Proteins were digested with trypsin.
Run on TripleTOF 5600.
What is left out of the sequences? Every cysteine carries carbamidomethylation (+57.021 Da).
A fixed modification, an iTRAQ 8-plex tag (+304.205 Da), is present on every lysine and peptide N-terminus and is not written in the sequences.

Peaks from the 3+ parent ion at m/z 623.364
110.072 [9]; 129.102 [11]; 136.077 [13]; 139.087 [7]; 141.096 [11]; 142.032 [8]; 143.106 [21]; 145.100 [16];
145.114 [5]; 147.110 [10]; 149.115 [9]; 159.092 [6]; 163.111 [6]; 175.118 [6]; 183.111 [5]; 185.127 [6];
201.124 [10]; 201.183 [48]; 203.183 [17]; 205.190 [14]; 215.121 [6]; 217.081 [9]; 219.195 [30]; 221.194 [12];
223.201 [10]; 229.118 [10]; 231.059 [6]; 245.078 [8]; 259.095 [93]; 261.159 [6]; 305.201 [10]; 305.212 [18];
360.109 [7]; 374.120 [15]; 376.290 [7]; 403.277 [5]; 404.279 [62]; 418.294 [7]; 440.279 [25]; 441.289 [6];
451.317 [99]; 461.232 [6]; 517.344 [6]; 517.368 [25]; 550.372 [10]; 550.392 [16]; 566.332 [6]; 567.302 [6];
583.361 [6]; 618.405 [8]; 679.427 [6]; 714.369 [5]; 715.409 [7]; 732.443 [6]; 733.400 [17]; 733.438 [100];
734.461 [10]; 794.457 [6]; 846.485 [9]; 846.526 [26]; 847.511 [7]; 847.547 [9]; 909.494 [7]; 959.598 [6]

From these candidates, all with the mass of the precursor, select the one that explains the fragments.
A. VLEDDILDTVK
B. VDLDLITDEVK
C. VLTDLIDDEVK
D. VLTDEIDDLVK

C
b and y ions matched in the spectrum: 5 for A, 5 for B, 11 for C and 6 for D.

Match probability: 99%
Assigned peaks:
  733.438 b4
  451.317 y1
  404.279 b1
  846.526 b5
  517.368 b2
  305.212 intact tag
  550.392 y2
  618.405 b3
  376.290 a1
  909.494 y5
  679.427 y3
  794.457 y4
  959.598 b6